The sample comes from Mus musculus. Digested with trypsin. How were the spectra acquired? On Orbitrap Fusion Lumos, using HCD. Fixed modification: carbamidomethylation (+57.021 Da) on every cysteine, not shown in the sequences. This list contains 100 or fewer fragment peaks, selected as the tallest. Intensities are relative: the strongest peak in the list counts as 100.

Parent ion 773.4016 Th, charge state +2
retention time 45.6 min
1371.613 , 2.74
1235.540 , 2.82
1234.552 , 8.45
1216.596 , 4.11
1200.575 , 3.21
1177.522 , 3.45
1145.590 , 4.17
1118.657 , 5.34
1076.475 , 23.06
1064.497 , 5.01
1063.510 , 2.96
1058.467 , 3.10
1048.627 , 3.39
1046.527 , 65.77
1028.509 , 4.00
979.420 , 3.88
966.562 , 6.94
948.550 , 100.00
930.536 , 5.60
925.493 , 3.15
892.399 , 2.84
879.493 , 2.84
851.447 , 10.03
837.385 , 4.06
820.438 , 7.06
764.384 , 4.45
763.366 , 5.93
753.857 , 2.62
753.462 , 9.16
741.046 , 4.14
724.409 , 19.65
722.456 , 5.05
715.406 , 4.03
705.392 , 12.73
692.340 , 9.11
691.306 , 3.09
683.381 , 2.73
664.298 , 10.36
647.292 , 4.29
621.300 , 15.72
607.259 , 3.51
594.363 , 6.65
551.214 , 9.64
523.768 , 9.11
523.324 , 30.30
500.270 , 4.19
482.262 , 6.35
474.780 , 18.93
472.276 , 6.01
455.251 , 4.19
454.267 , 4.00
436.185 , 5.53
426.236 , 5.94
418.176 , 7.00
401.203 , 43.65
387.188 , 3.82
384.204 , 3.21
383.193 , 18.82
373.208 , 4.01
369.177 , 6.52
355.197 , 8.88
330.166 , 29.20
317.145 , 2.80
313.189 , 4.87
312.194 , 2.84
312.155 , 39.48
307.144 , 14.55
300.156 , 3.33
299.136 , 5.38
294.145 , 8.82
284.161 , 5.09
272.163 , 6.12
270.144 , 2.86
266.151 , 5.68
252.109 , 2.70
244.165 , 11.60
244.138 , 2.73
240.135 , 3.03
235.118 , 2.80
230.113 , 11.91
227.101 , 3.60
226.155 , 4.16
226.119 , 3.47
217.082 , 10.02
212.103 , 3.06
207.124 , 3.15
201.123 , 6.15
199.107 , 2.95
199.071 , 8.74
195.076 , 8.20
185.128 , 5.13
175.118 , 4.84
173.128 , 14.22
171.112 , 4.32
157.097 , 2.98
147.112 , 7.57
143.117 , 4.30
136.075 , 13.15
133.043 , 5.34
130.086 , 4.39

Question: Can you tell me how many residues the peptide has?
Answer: 14 residues.

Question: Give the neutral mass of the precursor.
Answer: The expression (m/z − 1.00728) × 2 evaluates to 1544.789 Da.

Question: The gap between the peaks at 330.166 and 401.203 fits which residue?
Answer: The gap amounts to 71.037; the matching residue is alanine (A) at residue mass 71.037.

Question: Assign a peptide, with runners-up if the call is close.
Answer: ESIAVPEKAPIS[+79.9663]PK (high)

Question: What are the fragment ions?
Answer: 147.112 = y1 | 244.165 = y2 | 621.300 = y5 | 692.340 = y6 | 820.438 = y7 | 1046.527 = y9 | 523.768 = y9^2 | 1145.590 = y10 | 217.082 = b2 | 330.166 = b3 | 401.203 = b4 | 500.270 = b5 | 925.493 = b9 | 130.086 = y1-17 | 226.155 = y2-18 | 313.189 = y3-98 | 523.324 = y5-98 | 594.363 = y6-98 | 722.456 = y7-98 | 948.550 = y9-98 | 1028.509 = y9-18 | 474.780 = y9-98^2 | 1118.657 = y11-98 | 199.071 = b2-18 | 312.155 = b3-18 | 383.193 = b4-18 | 482.262 = b5-18 | 373.208 = a4 | 472.276 = a5 | 724.409 = p-98^2 | 143.117 = AV-28 internal | 171.112 = AV internal | 173.128 = SI-28 internal | 185.128 = IA internal | 199.107 = PE-28 internal | 201.123 = SI internal | 227.101 = PE internal | 355.197 = PEK internal | 426.236 = PEKA internal | 454.267 = VPEK internal